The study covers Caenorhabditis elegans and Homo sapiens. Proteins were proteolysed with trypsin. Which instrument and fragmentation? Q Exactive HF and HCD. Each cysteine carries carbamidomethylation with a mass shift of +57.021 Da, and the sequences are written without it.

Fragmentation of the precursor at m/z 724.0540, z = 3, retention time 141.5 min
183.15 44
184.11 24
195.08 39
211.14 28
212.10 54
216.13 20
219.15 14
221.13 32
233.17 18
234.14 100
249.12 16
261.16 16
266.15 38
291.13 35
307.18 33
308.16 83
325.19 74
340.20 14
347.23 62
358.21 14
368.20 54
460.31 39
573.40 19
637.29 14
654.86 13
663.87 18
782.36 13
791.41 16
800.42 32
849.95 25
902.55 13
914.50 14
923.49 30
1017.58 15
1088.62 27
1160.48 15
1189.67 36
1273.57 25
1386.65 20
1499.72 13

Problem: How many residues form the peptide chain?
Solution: Residue count: 20.

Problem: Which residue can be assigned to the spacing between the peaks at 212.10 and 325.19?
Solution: A difference of 113.09 is observed; it matches leucine or isoleucine (L/I), residue mass 113.08.

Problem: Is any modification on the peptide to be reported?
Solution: None.

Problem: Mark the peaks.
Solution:
234.14: y2
347.23: y3
460.31: y4
573.40: y5
902.55: y8
1017.58: y9
1088.62: y10
1189.67: y11
663.87: y12^2
800.42: y15^2
849.95: y16^2
923.49: y17^2
212.10: b2
325.19: b3
216.13: y2-H2O
654.86: y12-H2O^2
791.41: y15-H2O^2
195.08: b2-NH3
307.18: b3-H2O
308.16: b3-NH3
184.11: a2
183.15: int. PL-CO
211.14: int. PL
233.17: int. LF-CO
261.16: int. LF
358.21: int. PLF

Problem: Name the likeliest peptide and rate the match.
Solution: NPLFVDASHTADSELLLLSK, secure

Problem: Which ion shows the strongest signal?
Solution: m/z 234.14: y2, the last 2 residues (SK), charge 1+.

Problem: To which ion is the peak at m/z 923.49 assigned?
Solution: The peak at m/z 923.49 belongs to y17^2, i.e. the last 17 residues (FVDASHTADSELLLLSK), charge 2+.

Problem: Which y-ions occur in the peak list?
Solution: y2, y3, y4, y5, y8, y9, y10, y11, y12, y15, y16 and y17.

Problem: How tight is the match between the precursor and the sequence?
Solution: Theoretical m/z = 724.0512, thus error = +3.9 ppm.